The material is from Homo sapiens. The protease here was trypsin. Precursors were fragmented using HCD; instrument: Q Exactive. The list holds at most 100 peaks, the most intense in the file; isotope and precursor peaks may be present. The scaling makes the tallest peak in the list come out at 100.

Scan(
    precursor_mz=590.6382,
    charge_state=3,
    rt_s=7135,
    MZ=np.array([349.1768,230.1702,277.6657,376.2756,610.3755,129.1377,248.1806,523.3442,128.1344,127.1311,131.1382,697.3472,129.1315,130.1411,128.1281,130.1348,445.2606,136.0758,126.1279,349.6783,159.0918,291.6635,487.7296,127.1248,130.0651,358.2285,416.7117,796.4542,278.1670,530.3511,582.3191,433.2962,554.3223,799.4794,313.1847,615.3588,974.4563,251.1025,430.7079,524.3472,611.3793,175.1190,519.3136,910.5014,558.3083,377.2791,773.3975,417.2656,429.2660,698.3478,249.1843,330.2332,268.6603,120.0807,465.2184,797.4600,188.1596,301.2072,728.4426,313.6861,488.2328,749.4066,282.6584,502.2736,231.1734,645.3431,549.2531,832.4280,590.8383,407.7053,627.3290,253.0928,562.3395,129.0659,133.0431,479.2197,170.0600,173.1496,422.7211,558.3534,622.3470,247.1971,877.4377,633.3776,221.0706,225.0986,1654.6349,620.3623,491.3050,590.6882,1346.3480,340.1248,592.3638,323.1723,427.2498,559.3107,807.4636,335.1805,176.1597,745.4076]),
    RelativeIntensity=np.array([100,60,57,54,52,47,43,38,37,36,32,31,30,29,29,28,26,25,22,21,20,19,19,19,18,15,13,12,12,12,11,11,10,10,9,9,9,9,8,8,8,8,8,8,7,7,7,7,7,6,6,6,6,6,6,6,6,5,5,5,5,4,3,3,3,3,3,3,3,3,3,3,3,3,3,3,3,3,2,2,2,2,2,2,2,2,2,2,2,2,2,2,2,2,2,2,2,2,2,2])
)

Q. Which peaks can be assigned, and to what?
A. 349.1768 -> b_4^2 | 230.1702 -> whole tag | 376.2756 -> y_1 | 610.3755 -> y_3 | 129.1377 -> reporter ion | 523.3442 -> y_2 | 128.1344 -> reporter ion | 127.1311 -> reporter ion | 131.1382 -> reporter ion | 697.3472 -> b_4 | 129.1315 -> reporter ion | 130.1411 -> reporter ion | 128.1281 -> reporter ion | 130.1348 -> reporter ion | 445.2606 -> b_2 | 136.0758 -> Y immonium | 126.1279 -> reporter ion | 349.6783 -> b_4^2+i | 159.0918 -> W immonium | 291.6635 -> b_3^2 | 487.7296 -> b_6^2 | 127.1248 -> reporter ion | 358.2285 -> b_1 | 796.4542 -> y_4 | 582.3191 -> b_3 | 554.3223 -> a_3 | 974.4563 -> b_6 | 430.7079 -> b_5^2 | 524.3472 -> y_2+i | 611.3793 -> y_3+i | 910.5014 -> y_5 | 377.2791 -> y_1+i | 417.2656 -> a_2 | 698.3478 -> b_4+i | 330.2332 -> a_1 | 120.0807 -> F immonium | 797.4600 -> y_4+i | 488.2328 -> b_6^2+i | 282.6584 -> b_3-H2O^2 | 231.1734 -> whole tag+i | 253.0928 -> internal HD | 479.2197 -> b_6-NH3^2 | 225.0986 -> internal SH | 340.1248 -> internal SHD | 592.3638 -> y_3-H2O | 427.2498 -> b_2-H2O

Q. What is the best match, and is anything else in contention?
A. [TMT6plex]-QSHDYNWSFK[TMT6plex]
Reliability: 0.99
Other possibilities: -

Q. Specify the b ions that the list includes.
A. b1, b2, b3, b4, b5 and b6.

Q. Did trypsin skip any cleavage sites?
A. Zero missed sites.

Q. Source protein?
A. Serine palmitoyltransferase 2 (SPTLC2, O15270), residues 152 to 161.

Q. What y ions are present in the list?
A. y1, y2, y3, y4 and y5.